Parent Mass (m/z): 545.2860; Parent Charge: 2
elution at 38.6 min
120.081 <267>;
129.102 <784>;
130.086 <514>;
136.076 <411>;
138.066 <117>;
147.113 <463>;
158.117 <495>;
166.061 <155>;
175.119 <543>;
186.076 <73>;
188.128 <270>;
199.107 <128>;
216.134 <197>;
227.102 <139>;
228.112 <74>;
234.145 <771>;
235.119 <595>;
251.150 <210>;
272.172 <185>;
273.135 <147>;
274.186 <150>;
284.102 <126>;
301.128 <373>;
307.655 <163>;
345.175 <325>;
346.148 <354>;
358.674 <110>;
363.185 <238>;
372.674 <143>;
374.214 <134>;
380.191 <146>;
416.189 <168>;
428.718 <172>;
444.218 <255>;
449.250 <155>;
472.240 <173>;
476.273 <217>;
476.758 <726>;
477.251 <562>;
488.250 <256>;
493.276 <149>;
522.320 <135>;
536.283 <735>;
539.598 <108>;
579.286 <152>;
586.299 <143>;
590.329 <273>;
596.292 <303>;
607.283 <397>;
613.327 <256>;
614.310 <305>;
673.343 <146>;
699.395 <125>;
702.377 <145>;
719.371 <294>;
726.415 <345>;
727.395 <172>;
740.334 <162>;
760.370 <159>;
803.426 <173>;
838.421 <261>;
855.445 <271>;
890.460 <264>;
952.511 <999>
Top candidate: HPQ[Deamidated]LHIESK
Certainty: secure
Mods: deamidation on Q3
Chemical formula: C48H76N14O15
Mass error: -3.7 ppm
Backbone bonds with an ion: 8 of 8
Order not shown by the fragments: none
Explained peaks:
y1-H2O	129.102
y1-NH3	130.086
y1	147.113
int. PQ[Deamidated]-CO	199.107
y2-H2O	216.134
int. PQ[Deamidated]	227.102
y2	234.145
b2	235.119
int. LH	251.150
b5²⁺	307.655
y3-H2O	345.175
b3-H2O	346.148
y3	363.185
int. Q[Deamidated]LH	380.191
b7²⁺	428.718
a4	449.250
b8²⁺	472.240
y4	476.273
y8²⁺	476.758
b4	477.251
int. Q[Deamidated]LHI	493.276
prec-H2O²⁺	536.283
int. PQ[Deamidated]LHI	590.329
b5-H2O	596.292
y5	613.327
b5	614.310
a6	699.395
int. PQ[Deamidated]LHIE	719.371
y6	726.415
b6	727.395
b7-H2O	838.421
y7	855.445
y8	952.511

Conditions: The sample material stems from Homo sapiens. Recorded for this sample: run type: fraction series; strain: HEK293; material: cells; dose: 250 µg peptide; fraction: 06. The proteins underwent trypsin digestion. Fragmentation method: HCD.